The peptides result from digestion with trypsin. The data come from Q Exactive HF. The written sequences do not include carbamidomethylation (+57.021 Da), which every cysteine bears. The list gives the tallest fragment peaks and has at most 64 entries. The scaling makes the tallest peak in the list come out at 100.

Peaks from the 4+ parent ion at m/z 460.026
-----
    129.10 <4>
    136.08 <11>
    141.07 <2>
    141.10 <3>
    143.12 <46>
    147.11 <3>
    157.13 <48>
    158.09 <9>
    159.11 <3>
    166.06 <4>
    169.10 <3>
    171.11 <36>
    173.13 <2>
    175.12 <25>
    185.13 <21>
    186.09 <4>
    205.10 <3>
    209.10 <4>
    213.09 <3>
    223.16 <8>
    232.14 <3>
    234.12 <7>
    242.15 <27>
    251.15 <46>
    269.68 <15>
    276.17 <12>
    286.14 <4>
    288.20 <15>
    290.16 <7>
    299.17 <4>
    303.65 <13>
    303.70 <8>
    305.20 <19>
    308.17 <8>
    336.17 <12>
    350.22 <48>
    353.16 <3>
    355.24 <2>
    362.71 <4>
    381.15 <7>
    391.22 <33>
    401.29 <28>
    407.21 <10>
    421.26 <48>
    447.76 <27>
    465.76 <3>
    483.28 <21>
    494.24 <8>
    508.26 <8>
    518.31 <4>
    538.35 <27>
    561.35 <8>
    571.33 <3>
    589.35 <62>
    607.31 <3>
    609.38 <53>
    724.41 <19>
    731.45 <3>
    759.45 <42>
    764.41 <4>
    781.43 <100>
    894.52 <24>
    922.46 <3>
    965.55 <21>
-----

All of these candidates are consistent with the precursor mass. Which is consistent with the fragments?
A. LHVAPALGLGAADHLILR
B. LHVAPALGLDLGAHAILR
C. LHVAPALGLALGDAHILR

Candidate C. Looking at matched b and y ions, we get 11 for A, 13 for B and 21 for C.

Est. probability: 0.99
Peak annotations:
mz,ion
175.12,y1
288.20,y2
401.29,y3
538.35,y4
269.68,y4++
609.38,y5
305.20,y5++
724.41,y6
362.71,y6++
781.43,y7
391.22,y7++
894.52,y8
447.76,y8++
965.55,y9
483.28,y9++
251.15,b2
350.22,b3
421.26,b4
518.31,b5
589.35,b6
759.45,b8
158.09,y1-NH3
764.41,y7-NH3
571.33,b6-H2O
223.16,a2
561.35,a6
141.10,int. AP-CO
143.12,int. VA-CO
157.13,int. AL-CO
169.10,int. AP
171.11,int. VA
185.13,int. AL
209.10,int. AH
242.15,int. ALG
286.14,int. LGD
308.17,int. HVA
381.15,int. GDAH